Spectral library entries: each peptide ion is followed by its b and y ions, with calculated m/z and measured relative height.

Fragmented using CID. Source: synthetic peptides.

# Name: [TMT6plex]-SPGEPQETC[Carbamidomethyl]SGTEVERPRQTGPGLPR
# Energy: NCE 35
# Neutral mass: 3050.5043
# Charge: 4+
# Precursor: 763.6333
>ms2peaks
272.172 Th, 11 <y2+>;
317.202 Th, 152 <b1+>;
349.203 Th, 22 <y7++>;
412.242 Th, 489 <y11+++>;
471.276 Th, 54 <b3+>;
488.279 Th, 141 <y13+++>;
491.283 Th, 22 <y9++>;
531.294 Th, 22 <y14+++>;
539.330 Th, 130 <y5+>;
564.976 Th, 11 <y15+++>;
583.983 Th, 43 <y16+++>;
596.352 Th, 65 <y6+>;
600.319 Th, 848 <b4+>;
612.994 Th, 76 <y17+++>;
617.860 Th, 109 <y11++>;
666.338 Th, 76 <y18+++>;
682.381 Th, 11 <y12++>;
697.399 Th, 54 <y7+>;
700.020 Th, 576 <y19+++>;
731.916 Th, 261 <y13++>;
743.025 Th, 261 <b18+++>;
785.711 Th, 43 <b19+++>;
796.437 Th, 22 <y14++>;
825.458 Th, 152 <y8+>;
838.401 Th, 65 <b21+++>;
846.961 Th, 33 <y15++>;
861.086 Th, 22 <y23+++>;
870.752 Th, 11 <b22+++>;
875.471 Th, 109 <y16++>;
880.093 Th, 54 <y24+++>;
889.759 Th, 54 <b23+++>;
912.444 Th, 1000 <y25+++>;
918.987 Th, 228 <y17++>;
927.454 Th, 174 <b24+++>;
954.473 Th, 250 <b7+>;
959.805 Th, 207 <b25+++>;
981.559 Th, 43 <y9+>;
987.457 Th, 76 <b16++>;
999.003 Th, 130 <y18++>;
1035.984 Th, 11 <b17++>;
1049.526 Th, 163 <y19++>;
1055.521 Th, 33 <b8+>;
1114.048 Th, 54 <y20++>;
1226.604 Th, 43 <y22++>;
1589.695 Th, 11 <b13+>;
1817.806 Th, 43 <b15+>
END

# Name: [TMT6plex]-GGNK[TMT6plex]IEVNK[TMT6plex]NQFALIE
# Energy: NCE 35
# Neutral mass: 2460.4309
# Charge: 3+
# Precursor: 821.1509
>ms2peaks
408.261 Th, 100 <b4++>;
464.803 Th, 100 <b5++>;
529.324 Th, 700 <b6++>;
578.858 Th, 200 <b7++>;
635.880 Th, 100 <b8++>;
871.530 Th, 200 <b10++>;
935.559 Th, 400 <b11++>;
1009.094 Th, 500 <b12++>;
1044.612 Th, 800 <b13++>;
1101.154 Th, 1000 <b14++>;
1157.696 Th, 100 <b15++>
END

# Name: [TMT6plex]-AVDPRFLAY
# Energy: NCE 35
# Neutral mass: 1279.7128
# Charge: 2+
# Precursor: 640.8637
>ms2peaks
301.207 Th, 10 <b1+>;
400.276 Th, 10 <b2+>;
514.808 Th, 30 <b7++>;
515.303 Th, 1000 <b3+>;
766.425 Th, 820 <y6+>;
768.457 Th, 100 <b5+>
END

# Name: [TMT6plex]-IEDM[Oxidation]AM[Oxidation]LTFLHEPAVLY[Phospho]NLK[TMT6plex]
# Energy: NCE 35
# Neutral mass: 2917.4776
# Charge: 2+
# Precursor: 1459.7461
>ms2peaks
472.297 Th, 50 <b2+>;
489.360 Th, 50 <y2+>;
587.324 Th, 320 <b3+>;
603.403 Th, 80 <y3+>;
734.359 Th, 50 <b4+>;
746.892 Th, 40 <y10++>;
805.396 Th, 30 <b5+>;
846.432 Th, 60 <y4+>;
876.968 Th, 30 <y12++>;
927.492 Th, 30 <y13++>;
952.432 Th, 30 <b6+>;
959.516 Th, 180 <y5+>;
980.492 Th, 10 <b15++>;
984.034 Th, 20 <y14++>;
1057.552 Th, 20 <y15++>;
1058.585 Th, 160 <y6+>;
1065.516 Th, 120 <b7+>;
1129.622 Th, 180 <y7+>;
1158.548 Th, 180 <b17++>;
1166.563 Th, 260 <b8+>;
1215.570 Th, 90 <b18++>;
1224.101 Th, 100 <y18++>;
1226.675 Th, 1000 <y8+>;
1272.112 Th, 100 <b19++>;
1288.623 Th, 90 <y19++>;
1313.632 Th, 220 <b9+>;
1355.717 Th, 230 <y9+>;
1426.716 Th, 310 <b10+>;
1492.776 Th, 260 <y10+>;
1563.775 Th, 180 <b11+>;
1605.860 Th, 120 <y11+>;
1692.818 Th, 390 <b12+>;
1752.929 Th, 110 <y12+>;
1789.870 Th, 20 <b13+>;
1853.976 Th, 80 <y13+>;
1860.907 Th, 60 <b14+>;
1959.976 Th, 110 <b15+>;
1967.060 Th, 60 <y14+>
END

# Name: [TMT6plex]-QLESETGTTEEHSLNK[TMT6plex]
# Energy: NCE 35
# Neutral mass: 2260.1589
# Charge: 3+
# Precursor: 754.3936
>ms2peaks
345.721 Th, 70 <y4++>;
358.229 Th, 70 <b1+>;
376.276 Th, 260 <y1+>;
414.250 Th, 200 <y5++>;
471.313 Th, 70 <b2+>;
478.772 Th, 140 <y6++>;
490.319 Th, 440 <y2+>;
543.293 Th, 20 <y7++>;
593.817 Th, 100 <y8++>;
600.355 Th, 160 <b3+>;
603.403 Th, 520 <y3+>;
644.341 Th, 90 <y9++>;
672.852 Th, 120 <y10++>;
687.387 Th, 120 <b4+>;
690.435 Th, 1000 <y4+>;
723.375 Th, 290 <y11++>;
786.373 Th, 690 <b12++>;
787.897 Th, 40 <y12++>;
816.430 Th, 210 <b5+>;
827.494 Th, 310 <y5+>;
829.889 Th, 660 <b13++>;
831.413 Th, 170 <y13++>;
886.431 Th, 180 <b14++>;
895.934 Th, 80 <y14++>;
917.478 Th, 110 <b6+>;
943.452 Th, 330 <b15++>;
952.476 Th, 180 <y15++>;
956.536 Th, 140 <y6+>;
974.499 Th, 130 <b7+>;
1075.547 Th, 130 <b8+>;
1085.579 Th, 60 <y7+>;
1176.595 Th, 60 <b9+>;
1186.627 Th, 50 <y8+>;
1287.674 Th, 60 <y9+>;
1305.637 Th, 150 <b10+>;
1434.680 Th, 380 <b11+>
END

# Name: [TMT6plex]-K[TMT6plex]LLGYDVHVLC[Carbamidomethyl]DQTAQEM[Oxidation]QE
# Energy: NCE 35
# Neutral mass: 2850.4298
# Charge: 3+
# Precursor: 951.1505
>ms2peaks
276.119 Th, 20 <y2+>;
350.760 Th, 10 <b2++>;
407.302 Th, 30 <b3++>;
423.154 Th, 100 <y3+>;
435.812 Th, 10 <b4++>;
517.344 Th, 60 <b5++>;
552.197 Th, 30 <y4+>;
574.858 Th, 410 <b6++>;
587.428 Th, 50 <b1+>;
624.392 Th, 130 <b7++>;
680.256 Th, 90 <y5+>;
692.921 Th, 420 <b8++>;
700.512 Th, 50 <b2+>;
742.456 Th, 650 <b9++>;
751.293 Th, 100 <y6+>;
798.997 Th, 300 <b10++>;
813.596 Th, 50 <b3+>;
852.340 Th, 90 <y7+>;
870.618 Th, 40 <b4+>;
879.013 Th, 200 <b11++>;
909.885 Th, 20 <y15++>;
936.526 Th, 330 <b12++>;
980.399 Th, 60 <y8+>;
991.417 Th, 20 <y16++>;
1000.556 Th, 480 <b13++>;
1019.928 Th, 10 <y17++>;
1033.681 Th, 50 <b5+>;
1051.079 Th, 370 <b14++>;
1086.598 Th, 740 <b15++>;
1095.426 Th, 100 <y9+>;
1148.708 Th, 190 <b6+>;
1150.627 Th, 1000 <b16++>;
1215.149 Th, 840 <b17++>;
1247.776 Th, 120 <b7+>;
1255.457 Th, 60 <y10+>;
1288.666 Th, 410 <b18++>;
1352.696 Th, 20 <b19++>;
1368.541 Th, 80 <y11+>;
1384.835 Th, 40 <b8+>;
1467.609 Th, 20 <y12+>;
1483.904 Th, 60 <b9+>;
1596.988 Th, 20 <b10+>;
1604.668 Th, 20 <y13+>;
1703.736 Th, 50 <y14+>;
1872.045 Th, 10 <b12+>
END

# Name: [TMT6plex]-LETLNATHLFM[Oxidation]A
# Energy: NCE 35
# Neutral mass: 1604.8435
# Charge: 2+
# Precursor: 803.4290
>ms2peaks
237.090 Th, 11 <y2+>;
343.254 Th, 46 <b1+>;
384.159 Th, 80 <y3+>;
472.297 Th, 69 <b2+>;
497.243 Th, 34 <y4+>;
555.311 Th, 1000 <b8++>;
567.784 Th, 23 <y10++>;
573.345 Th, 69 <b3+>;
611.853 Th, 919 <b9++>;
632.306 Th, 11 <y11++>;
634.302 Th, 115 <y5+>;
685.388 Th, 896 <b10++>;
686.429 Th, 575 <b4+>;
735.349 Th, 103 <y6+>;
758.905 Th, 919 <b11++>;
871.509 Th, 207 <b6+>;
920.429 Th, 34 <y8+>;
972.556 Th, 529 <b7+>;
1033.514 Th, 23 <y9+>;
1109.615 Th, 230 <b8+>;
1134.561 Th, 34 <y10+>;
1222.699 Th, 195 <b9+>;
1263.604 Th, 23 <y11+>;
1369.768 Th, 23 <b10+>
END

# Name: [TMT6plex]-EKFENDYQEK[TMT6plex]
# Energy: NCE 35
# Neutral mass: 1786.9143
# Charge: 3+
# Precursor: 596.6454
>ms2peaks
244.158 Th, 10 <b2++>;
317.192 Th, 120 <y3++>;
359.213 Th, 20 <b1+>;
376.276 Th, 580 <y1+>;
382.213 Th, 20 <b4++>;
398.724 Th, 180 <y4++>;
439.234 Th, 40 <b5++>;
456.237 Th, 20 <y5++>;
496.748 Th, 210 <b6++>;
505.318 Th, 1000 <y2+>;
513.259 Th, 160 <y6++>;
578.280 Th, 660 <b7++>;
633.377 Th, 980 <y3+>;
634.376 Th, 410 <b3+>;
642.309 Th, 380 <b8++>;
651.314 Th, 90 <y8++>;
706.830 Th, 240 <b9++>;
763.419 Th, 120 <b4+>;
796.440 Th, 110 <y4+>;
877.462 Th, 50 <b5+>;
911.467 Th, 40 <y5+>;
992.489 Th, 100 <b6+>;
1025.510 Th, 30 <y6+>;
1155.552 Th, 80 <b7+>
END

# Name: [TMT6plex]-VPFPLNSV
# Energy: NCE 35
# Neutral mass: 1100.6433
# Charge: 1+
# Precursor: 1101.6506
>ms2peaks
329.239 Th, 60 <b1+>;
426.291 Th, 10 <b2+>;
529.298 Th, 570 <y5+>;
573.360 Th, 250 <b3+>;
670.413 Th, 10 <b4+>;
676.366 Th, 40 <y6+>;
773.419 Th, 1000 <y7+>;
783.497 Th, 120 <b5+>;
897.540 Th, 170 <b6+>;
984.572 Th, 160 <b7+>
END

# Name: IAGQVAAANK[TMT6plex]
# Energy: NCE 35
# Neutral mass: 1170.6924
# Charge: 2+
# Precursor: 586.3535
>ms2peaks
185.128 Th, 20 <b2+>;
242.150 Th, 20 <b3+>;
352.219 Th, 10 <y5++>;
370.208 Th, 100 <b4+>;
376.276 Th, 340 <y1+>;
401.753 Th, 40 <y6++>;
465.782 Th, 60 <y7++>;
469.277 Th, 380 <b5+>;
490.319 Th, 710 <y2+>;
494.293 Th, 310 <y8++>;
529.811 Th, 90 <y9++>;
540.314 Th, 250 <b6+>;
561.356 Th, 640 <y3+>;
611.351 Th, 180 <b7+>;
632.393 Th, 630 <y4+>;
682.388 Th, 310 <b8+>;
703.430 Th, 1000 <y5+>;
796.431 Th, 110 <b9+>;
802.498 Th, 320 <y6+>;
930.557 Th, 10 <y7+>;
987.578 Th, 20 <y8+>
END

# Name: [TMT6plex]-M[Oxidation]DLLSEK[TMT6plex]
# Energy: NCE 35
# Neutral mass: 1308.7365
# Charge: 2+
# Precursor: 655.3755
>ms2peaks
376.276 Th, 540 <y1+>;
377.206 Th, 180 <b1+>;
492.233 Th, 530 <b2+>;
505.318 Th, 140 <y2+>;
592.350 Th, 450 <y3+>;
605.317 Th, 220 <b3+>;
705.434 Th, 290 <y4+>;
718.401 Th, 260 <b4+>;
805.433 Th, 70 <b5+>;
818.518 Th, 1000 <y5+>;
933.545 Th, 230 <y6+>;
934.475 Th, 340 <b6+>
END